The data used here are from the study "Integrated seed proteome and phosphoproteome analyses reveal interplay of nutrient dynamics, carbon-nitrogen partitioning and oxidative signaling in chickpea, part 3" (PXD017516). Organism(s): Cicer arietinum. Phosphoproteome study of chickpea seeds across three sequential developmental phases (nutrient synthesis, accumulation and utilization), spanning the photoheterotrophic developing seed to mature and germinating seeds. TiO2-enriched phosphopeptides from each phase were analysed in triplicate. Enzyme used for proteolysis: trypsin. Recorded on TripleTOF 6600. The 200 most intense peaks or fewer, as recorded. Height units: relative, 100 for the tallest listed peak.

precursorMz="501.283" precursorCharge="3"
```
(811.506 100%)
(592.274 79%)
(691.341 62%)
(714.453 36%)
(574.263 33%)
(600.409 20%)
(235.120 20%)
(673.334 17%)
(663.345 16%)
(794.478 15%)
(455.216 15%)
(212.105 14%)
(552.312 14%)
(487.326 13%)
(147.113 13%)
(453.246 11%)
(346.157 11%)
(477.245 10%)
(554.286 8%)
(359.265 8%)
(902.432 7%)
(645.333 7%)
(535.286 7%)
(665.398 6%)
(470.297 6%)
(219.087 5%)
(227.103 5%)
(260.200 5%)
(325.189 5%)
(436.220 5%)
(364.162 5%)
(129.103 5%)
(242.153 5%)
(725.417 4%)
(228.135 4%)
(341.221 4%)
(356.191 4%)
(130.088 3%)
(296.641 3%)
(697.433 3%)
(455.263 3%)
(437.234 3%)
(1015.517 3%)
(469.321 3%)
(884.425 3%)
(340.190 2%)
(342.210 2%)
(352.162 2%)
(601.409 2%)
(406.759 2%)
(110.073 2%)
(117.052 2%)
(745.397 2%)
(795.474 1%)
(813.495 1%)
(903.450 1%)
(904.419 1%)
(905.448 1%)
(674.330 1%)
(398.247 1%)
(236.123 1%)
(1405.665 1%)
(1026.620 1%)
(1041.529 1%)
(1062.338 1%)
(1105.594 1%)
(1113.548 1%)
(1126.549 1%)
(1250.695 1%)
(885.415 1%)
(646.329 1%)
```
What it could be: {"HPEIDVPNLQVIK": "99%"}
Modified residues: none | Matched intensity: 90% | Bond coverage: 11 of 12 | Neutral mass: 1500.827 Da | Stretches of unproven order: H1-P2
Identified fragments: y1 (147.113) | y2 (260.200) | y3 (359.265) | y4 (487.326) | y5 (600.409) | y6 (714.453) | y7 (811.506) | b2 (235.120) | b3 (364.162) | b4 (477.245) | b5 (592.274) | b5(2+) (296.641) | b6 (691.341) | b8 (902.432) | b9 (1015.517) | y1-18 (129.103) | y1-17 (130.088) | y4-17 (470.297) | y6-17 (697.433) | y7-17 (794.478) | y11-17 (1250.695) | b5-18 (574.263) | b6-18 (673.334) | b8-18 (884.425) | b8-17 (885.415) | b10-17 (1126.549) | a6 (663.345) | internal PN (212.105) | internal PE (227.103) | internal NL (228.135) | internal LQ (242.153) | internal PNL (325.189) | internal PEI (340.190) | internal LQV (341.221) | internal NLQ (356.191) | internal PNLQ (453.246) | internal PEID (455.216) | internal NLQV (455.263) | internal PNLQV (552.312) | internal PEIDV (554.286) | internal PNLQVI (665.398) | imm. H (110.073) | b2 M+1 (236.123) | y5 M+1 (601.409)